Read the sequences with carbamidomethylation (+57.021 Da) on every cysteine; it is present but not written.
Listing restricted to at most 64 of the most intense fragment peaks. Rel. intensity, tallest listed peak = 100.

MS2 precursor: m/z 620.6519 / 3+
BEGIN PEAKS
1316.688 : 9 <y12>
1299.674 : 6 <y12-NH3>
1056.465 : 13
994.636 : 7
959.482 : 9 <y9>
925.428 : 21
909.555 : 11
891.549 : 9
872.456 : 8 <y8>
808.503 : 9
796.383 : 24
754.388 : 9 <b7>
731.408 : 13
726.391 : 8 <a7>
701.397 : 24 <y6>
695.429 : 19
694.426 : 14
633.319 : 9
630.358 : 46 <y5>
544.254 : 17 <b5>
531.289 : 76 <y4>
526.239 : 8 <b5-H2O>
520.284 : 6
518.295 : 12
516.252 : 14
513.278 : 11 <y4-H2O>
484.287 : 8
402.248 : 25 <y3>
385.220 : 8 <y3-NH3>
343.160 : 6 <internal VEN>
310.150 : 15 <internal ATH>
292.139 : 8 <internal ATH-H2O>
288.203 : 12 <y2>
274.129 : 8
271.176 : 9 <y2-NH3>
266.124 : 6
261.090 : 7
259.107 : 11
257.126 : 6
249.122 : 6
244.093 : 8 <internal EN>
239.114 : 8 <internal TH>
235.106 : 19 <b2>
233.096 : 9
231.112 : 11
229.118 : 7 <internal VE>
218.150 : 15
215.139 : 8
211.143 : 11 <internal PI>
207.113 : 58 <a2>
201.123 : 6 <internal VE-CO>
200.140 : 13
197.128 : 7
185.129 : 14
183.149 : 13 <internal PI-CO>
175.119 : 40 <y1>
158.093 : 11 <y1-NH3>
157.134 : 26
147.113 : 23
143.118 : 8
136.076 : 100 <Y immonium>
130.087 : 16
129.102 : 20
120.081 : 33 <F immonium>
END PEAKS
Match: AYATHPIFSGNAVENIR 0.99
PTMs: none
Elemental formula: C83H126N24O25
Intensity explained: 61%
Bonds covered: 11 of 16
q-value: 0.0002
Organism: Proteus mirabilis
Measured neutral mass: 1858.934 Da
Order taken from the database: A1-Y2, A3-H5, P6-I7, G10-N11

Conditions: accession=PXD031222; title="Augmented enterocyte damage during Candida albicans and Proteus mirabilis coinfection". Species in the dataset: Candida albicans and Proteus mirabilis HI4320. Sample details: strain: HI4320; medium: KBM cell culture medium; treatment: none (unconditioned medium); time: 5 h. Peptides were generated by digestion with trypsin. MS/MS acquired on Q Exactive HF.